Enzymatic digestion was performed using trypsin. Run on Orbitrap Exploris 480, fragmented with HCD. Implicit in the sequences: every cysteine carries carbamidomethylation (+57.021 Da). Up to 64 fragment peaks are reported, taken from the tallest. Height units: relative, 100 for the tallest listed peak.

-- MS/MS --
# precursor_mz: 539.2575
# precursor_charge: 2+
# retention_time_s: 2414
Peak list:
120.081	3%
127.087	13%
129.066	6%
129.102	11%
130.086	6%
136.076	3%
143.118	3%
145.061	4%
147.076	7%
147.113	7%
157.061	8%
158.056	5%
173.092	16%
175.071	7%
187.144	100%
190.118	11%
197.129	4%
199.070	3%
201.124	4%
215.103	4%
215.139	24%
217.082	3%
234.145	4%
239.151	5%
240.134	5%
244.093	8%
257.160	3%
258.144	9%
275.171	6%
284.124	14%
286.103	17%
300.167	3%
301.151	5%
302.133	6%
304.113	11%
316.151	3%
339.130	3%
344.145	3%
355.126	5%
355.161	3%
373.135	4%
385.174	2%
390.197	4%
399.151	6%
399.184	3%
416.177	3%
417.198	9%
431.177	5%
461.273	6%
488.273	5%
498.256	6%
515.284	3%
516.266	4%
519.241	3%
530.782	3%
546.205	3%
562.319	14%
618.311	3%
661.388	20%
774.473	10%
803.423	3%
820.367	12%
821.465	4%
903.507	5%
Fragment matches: 147.11: y1; 275.17: y2; 390.20: y3; 519.24: y4; 618.31: y5; 820.37: y7; 145.06: b1; 258.14: b2; 129.10: y1-H2O; 130.09: y1-NH3; 257.16: y2-H2O; 240.13: b2-H2O
Best hit: [+43.0058]-TLSDVEDQK
Confidence: 0.40
Could also be: none